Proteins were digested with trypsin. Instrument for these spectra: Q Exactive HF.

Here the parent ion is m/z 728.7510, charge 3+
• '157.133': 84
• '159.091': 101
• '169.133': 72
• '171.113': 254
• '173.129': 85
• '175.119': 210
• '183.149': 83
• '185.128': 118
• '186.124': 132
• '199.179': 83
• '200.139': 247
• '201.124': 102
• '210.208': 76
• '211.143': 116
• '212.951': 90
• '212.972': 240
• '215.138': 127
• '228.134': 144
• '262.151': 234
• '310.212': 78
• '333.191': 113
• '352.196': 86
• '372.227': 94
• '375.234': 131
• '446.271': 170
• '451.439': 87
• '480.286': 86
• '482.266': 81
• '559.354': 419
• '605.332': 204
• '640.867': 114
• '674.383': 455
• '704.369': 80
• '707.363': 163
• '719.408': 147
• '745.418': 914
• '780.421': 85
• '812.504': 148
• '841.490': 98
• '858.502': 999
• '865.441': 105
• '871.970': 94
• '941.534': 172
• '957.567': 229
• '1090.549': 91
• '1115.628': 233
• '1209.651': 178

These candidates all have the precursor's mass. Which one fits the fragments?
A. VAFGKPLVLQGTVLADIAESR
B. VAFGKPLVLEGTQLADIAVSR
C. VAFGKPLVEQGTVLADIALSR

C (VAFGKPLVEQGTVLADIALSR). Match counts for b and y ions: 5 for A, 5 for B and 13 for C.

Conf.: 99%
Peak annotations:
157.133	internal-LA-CO
171.113	b2
173.129	internal-TV-CO
175.119	y1
183.149	internal-PL-CO
185.128	internal-LA
186.124	internal-GK
201.124	internal-TV
211.143	internal-PL
262.151	y2
310.212	internal-PLV
333.191	internal-FGK
375.234	y3
446.271	y4
559.354	y5
605.332	b12-H2O²⁺
674.383	y6
745.418	y7
812.504	b8
858.502	y8
941.534	b9
957.567	y9
1115.628	y11
1209.651	b12-H2O